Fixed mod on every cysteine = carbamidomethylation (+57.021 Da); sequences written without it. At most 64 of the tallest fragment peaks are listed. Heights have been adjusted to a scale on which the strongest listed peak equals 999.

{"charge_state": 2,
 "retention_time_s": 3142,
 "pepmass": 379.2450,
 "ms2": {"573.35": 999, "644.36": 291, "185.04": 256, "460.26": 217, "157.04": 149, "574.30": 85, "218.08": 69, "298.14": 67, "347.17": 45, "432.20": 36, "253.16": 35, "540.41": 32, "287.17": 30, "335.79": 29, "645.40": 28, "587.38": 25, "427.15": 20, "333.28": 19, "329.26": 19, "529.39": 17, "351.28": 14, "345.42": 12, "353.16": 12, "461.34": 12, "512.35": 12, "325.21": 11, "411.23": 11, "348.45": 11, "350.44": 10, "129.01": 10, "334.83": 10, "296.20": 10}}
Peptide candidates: {"IALLEAK": 0.99}
Modified residues: none
Calculated monoisotopic mass: 756.4745 Da
Precursor error: +1.2 ppm
Share of listed intensity explained: 88%
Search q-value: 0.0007
Precursor neutral mass: 756.475 Da
Matched peaks: 573.35 (y5), 644.36 (y6), 185.04 (b2), 460.26 (y4), 157.04 (a2), 574.30 (y5 M+1), 218.08 (y2), 298.14 (b3), 347.17 (y3), 540.41 (b5), 287.17 (y5++), 645.40 (y6 M+1), 461.34 (y4 M+1)

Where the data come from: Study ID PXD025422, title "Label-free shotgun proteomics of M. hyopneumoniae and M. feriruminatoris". The study covers Mesomycoplasma hyopneumoniae 232 and Mycoplasma feriruminatoris. Experimental condition: strain: 232; material: cells; medium: Hayflick medium without glucose with 0.5% sodium pyruvate; time: 48 h growth. Digestion of the proteins employed trypsin. Peptides were fragmented with CID and the spectra were recorded on LTQ Orbitrap Velos. Expect fragment mass errors of up to 0.5 m/z.